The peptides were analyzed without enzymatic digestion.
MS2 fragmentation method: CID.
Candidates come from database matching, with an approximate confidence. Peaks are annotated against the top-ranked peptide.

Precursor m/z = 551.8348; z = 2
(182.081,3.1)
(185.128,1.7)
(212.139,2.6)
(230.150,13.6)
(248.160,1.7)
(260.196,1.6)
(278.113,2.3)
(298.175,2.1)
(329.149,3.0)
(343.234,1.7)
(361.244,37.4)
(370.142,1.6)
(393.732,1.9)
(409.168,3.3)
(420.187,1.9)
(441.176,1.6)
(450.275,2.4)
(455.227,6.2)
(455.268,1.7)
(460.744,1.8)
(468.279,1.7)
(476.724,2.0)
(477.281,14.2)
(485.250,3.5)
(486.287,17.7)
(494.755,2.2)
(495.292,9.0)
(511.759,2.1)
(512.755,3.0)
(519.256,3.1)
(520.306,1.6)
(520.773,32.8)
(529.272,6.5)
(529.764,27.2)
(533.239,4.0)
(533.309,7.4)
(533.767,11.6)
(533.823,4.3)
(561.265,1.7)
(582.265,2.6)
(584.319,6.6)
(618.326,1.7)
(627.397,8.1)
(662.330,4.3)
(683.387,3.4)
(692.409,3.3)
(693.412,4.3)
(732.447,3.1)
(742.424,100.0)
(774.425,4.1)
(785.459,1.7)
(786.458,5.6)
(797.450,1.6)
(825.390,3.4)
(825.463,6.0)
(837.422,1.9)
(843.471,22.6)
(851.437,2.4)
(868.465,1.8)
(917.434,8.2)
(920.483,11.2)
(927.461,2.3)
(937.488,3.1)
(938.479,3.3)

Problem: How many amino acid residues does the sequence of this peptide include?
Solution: Length: 9 residues.

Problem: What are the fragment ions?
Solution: 260.196 -> y2 +KL; 361.244 -> y3 +T; 627.397 -> b5; 742.424 -> b6 +D; 843.471 -> b7 +T; 486.287 -> b8++ +K; 343.234 -> y3-H2O; 825.463 -> b7-H2O; 477.281 -> b8-H2O++; 212.139 -> internal TK-H2O; 230.150 -> internal TK

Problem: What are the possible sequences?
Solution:
1. FPRLLDTKL 99%

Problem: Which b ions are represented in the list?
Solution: b5, b6, b7 and b8.